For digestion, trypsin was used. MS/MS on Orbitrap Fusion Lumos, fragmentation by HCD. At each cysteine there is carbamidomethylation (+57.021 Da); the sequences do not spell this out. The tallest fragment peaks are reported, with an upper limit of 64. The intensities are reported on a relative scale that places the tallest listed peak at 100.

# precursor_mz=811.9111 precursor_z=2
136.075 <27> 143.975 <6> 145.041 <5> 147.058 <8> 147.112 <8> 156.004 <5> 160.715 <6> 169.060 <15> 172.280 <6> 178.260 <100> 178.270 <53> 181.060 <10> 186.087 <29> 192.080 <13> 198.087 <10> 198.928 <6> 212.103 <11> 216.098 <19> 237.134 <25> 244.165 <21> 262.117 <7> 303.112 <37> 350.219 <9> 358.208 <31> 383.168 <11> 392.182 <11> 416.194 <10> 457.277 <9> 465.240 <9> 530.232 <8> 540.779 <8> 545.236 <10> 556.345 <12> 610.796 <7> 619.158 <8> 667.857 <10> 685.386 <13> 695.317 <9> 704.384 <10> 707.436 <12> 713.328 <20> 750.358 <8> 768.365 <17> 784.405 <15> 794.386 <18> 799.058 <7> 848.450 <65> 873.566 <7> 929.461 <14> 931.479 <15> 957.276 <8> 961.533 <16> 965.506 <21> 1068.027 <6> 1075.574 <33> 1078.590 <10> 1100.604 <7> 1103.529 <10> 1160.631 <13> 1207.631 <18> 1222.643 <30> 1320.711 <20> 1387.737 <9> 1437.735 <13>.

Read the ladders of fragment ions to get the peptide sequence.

Precursor m/z 811.9111 at 2+ works out to 1621.808 Da neutral mass.

y series (read from the C-terminus; start 19.018, water plus a proton):
y1 147.112: +128.094 = K
y2 244.165: +97.053 = P
y3 358.208: +114.043 = N
y4 457.277: +99.069 = V
y5 556.345: +99.068 = V
y6 685.386: +129.041 = E
y7 848.450: +163.064 = Y
y8 961.533: +113.083 = L/I
y9 1075.574: +114.041 = N
y10 1222.643: +147.069 = F
y12 1437.735: +215.092 = tentatively N + T, or Q + S, order unknown
MH+ - last y ion: 185.08 = tentatively A + N, or G + Q, order unknown

Together the steps give <gap 185.08><gap 215.092>FNLYEVVNPK, with each open stretch written as its mass. L is written for L/I.

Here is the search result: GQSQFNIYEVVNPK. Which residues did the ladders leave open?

The gap of 185.08 is GQ, calculated 185.080.
The gap of 215.092 is SQ, calculated 215.091.
Calculated mass 1621.810 Da; observed 1621.808 Da.

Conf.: 99%
Peak assignments: {"136.075": "Y immonium", "147.112": "y1", "169.060": "b2-NH3", "186.087": "b2", "244.165": "y2", "358.208": "y3", "383.168": "b4-H2O", "392.182": "int. YEV", "457.277": "y4", "530.232": "b5-H2O", "556.345": "y5", "685.386": "y6", "848.450": "y7", "961.533": "y8", "1075.574": "y9", "1222.643": "y10", "1437.735": "y12"}